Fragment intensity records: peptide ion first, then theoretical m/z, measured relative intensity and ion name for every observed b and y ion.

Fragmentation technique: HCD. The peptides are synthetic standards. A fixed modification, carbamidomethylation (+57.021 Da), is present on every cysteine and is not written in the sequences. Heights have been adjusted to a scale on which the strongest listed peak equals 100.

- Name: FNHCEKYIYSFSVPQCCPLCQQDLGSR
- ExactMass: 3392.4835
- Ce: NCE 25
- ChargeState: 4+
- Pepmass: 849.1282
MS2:
175.119 = 5 [y1]
262.151 = 7 [y2]
319.172 = 39 [y3]
432.257 = 21 [y4]
482.219 = 25 [y8^2]
490.208 = 4 [b7^2]
547.283 = 25 [y5]
587.288 = 79 [y10^2]
628.282 = 8 [b9^2]
634.294 = 7 [b15^3]
667.303 = 17 [y11^2]
671.798 = 5 [b10^2]
675.342 = 22 [y6]
687.638 = 4 [b16^3]
745.332 = 12 [b11^2]
747.318 = 16 [y12^2]
788.848 = 26 [b12^2]
803.401 = 43 [y7]
838.382 = 54 [b13^2]
859.874 = 45 [y14^2]
950.938 = 17 [b15^2]
963.431 = 68 [y8]
1030.953 = 9 [b16^2]
1076.515 = 11 [y9]
1092.493 = 7 [b8]
1110.969 = 11 [b17^2]
1173.568 = 100 [y10]
1333.599 = 13 [y11]
1493.629 = 5 [y12]
1675.757 = 15 [b13]
$$$$

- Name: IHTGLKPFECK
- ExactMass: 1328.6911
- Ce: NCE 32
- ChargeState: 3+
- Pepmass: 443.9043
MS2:
147.113 = 13 [y1]
251.150 = 67 [b2]
307.143 = 55 [y2]
340.657 = 63 [y5^2]
352.198 = 8 [b3]
404.705 = 5 [y6^2]
409.219 = 22 [b4]
436.186 = 17 [y3]
461.247 = 1 [y7^2]
489.758 = 7 [y8^2]
522.303 = 8 [b5]
540.281 = 29 [y9^2]
583.254 = 41 [y4]
592.300 = 1 [b10^2]
608.811 = 7 [y10^2]
680.307 = 100 [y5]
808.402 = 10 [y6]
921.486 = 2 [y7]
978.508 = 4 [y8]
1079.555 = 2 [y9]
$$$$

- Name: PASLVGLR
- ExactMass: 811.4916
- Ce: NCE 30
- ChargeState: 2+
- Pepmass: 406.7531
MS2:
169.097 = 32 [b2]
175.119 = 13 [y1]
256.129 = 15 [b3]
288.203 = 1 [y2]
345.224 = 16 [y3]
369.213 = 4 [b4]
444.293 = 26 [y4]
557.377 = 15 [y5]
644.409 = 100 [y6]
715.446 = 84 [y7]
$$$$

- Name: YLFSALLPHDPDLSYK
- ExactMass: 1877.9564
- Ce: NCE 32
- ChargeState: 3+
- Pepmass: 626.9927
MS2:
147.113 = 10 [y1]
277.155 = 55 [b2]
310.176 = 12 [y2]
397.208 = 9 [y3]
424.223 = 3 [b3]
487.733 = 21 [y8^2]
510.292 = 18 [y4]
536.259 = 67 [y9^2]
582.292 = 1 [b5]
592.801 = 12 [y10^2]
625.319 = 1 [y5]
627.830 = 1 [b11^2]
649.343 = 4 [y11^2]
684.862 = 6 [y12^2]
695.376 = 1 [b6]
722.372 = 55 [y6]
728.378 = 13 [y13^2]
801.912 = 19 [y14^2]
837.399 = 15 [y7]
858.454 = 2 [y15^2]
974.458 = 11 [y8]
1071.510 = 100 [y9]
1184.595 = 10 [y10]
1297.679 = 2 [y11]
1368.716 = 1 [y12]
1455.748 = 1 [y13]
$$$$

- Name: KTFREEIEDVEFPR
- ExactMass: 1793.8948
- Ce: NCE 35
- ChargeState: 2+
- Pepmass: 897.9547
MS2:
175.119 = 27 [y1]
230.150 = 5 [b2]
272.172 = 28 [y2]
419.240 = 55 [y3]
452.748 = 2 [b7^2]
533.319 = 11 [b4]
548.283 = 6 [y4]
574.783 = 19 [b9^2]
624.317 = 9 [b10^2]
647.351 = 100 [y5]
662.362 = 4 [b5]
688.838 = 11 [b11^2]
709.849 = 4 [y11^2]
762.372 = 21 [b12^2]
762.378 = 21 [y6]
783.383 = 9 [y12^2]
791.405 = 15 [b6]
833.907 = 4 [y13^2]
891.421 = 12 [y7]
904.489 = 3 [b7]
1004.505 = 17 [y8]
1033.531 = 11 [b8]
1133.547 = 11 [y9]
1148.558 = 62 [b9]
1247.627 = 4 [b10]
1262.590 = 15 [y10]
1376.669 = 18 [b11]
1523.738 = 3 [b12]
$$$$